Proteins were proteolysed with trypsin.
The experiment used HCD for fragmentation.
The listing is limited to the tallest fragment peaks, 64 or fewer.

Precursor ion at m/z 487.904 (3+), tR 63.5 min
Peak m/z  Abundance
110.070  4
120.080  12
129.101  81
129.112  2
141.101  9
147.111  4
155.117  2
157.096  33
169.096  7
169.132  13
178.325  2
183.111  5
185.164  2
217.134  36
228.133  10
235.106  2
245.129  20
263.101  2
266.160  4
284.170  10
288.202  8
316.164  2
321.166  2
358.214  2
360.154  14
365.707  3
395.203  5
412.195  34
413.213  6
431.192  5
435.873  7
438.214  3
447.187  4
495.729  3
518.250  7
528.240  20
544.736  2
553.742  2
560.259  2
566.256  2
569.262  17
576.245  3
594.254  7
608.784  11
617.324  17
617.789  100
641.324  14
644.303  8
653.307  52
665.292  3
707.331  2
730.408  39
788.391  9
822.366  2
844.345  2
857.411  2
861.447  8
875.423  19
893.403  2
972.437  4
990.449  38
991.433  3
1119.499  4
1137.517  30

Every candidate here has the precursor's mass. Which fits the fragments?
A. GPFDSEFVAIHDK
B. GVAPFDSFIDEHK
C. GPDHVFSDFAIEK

Choose B, GVAPFDSFIDEHK. Matching b and y ions: 1 for A, 17 for B and 2 for C.

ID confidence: high
Labelled peaks:
  110.070 immonium H
  120.080 immonium F
  129.101 a2+
  141.101 AP-CO internal
  147.111 y1+
  157.096 b2+
  169.096 AP internal
  217.134 PF-CO internal
  228.133 b3+
  235.106 SF internal
  245.129 PF internal
  263.101 FD internal
  266.160 y2-H2O+
  284.170 y2+
  316.164 APF internal
  321.166 y5++
  360.154 PFD internal
  395.203 y3-H2O+
  412.195 y10+++
  413.213 y3+
  431.192 APFD internal
  435.873 y11+++
  438.214 y7++
  447.187 PFDS internal
  495.729 y8++
  528.240 y4+
  560.259 y9-H2O++
  569.262 y9++
  594.254 PFDSF internal
  608.784 y10-H2O++
  617.789 y10++
  641.324 y5+
  644.303 y11-H2O++
  653.307 y11++
  788.391 y6+
  857.411 y7-H2O+
  875.423 y7+
  972.437 y8-H2O+
  990.449 y8+
  1119.499 y9-H2O+
  1137.517 y9+